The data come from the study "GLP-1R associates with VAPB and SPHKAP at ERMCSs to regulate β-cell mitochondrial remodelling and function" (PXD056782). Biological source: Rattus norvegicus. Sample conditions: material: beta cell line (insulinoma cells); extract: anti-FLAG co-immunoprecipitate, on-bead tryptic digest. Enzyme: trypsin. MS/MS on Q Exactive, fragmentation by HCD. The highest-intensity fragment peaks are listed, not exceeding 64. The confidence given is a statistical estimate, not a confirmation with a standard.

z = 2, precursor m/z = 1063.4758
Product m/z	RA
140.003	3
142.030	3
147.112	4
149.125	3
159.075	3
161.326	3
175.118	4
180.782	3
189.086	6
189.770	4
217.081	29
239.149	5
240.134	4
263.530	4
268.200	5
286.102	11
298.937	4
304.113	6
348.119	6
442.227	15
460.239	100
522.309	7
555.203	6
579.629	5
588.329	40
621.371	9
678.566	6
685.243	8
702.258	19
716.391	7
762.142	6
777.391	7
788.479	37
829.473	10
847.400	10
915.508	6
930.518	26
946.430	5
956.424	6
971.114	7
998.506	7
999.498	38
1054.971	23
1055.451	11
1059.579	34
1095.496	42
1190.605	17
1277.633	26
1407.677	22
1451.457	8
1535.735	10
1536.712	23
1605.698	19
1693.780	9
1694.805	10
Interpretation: SESEGTEESMETLQKPSEK (99%)
Elemental formula: C85H140N22O39S | Theoretical neutral mass: 2124.9369 Da | Precursor mass error: +0.1 ppm
Peak labels:
147.112	y_1
159.075	int GT
189.086	a_2
217.081	b_2
286.102	b_3-H2O
304.113	b_3
348.119	int ESM
442.227	y_4-H2O
460.239	y_4
588.329	y_5
702.258	b_7-H2O
716.391	y_6
829.473	y_7
847.400	y_15^2
930.518	y_8
946.430	y_17-H2O^2
1054.971	precursor-NH3^2
1059.579	y_9
1190.605	y_10
1277.633	y_11
1535.735	y_13
1693.780	y_15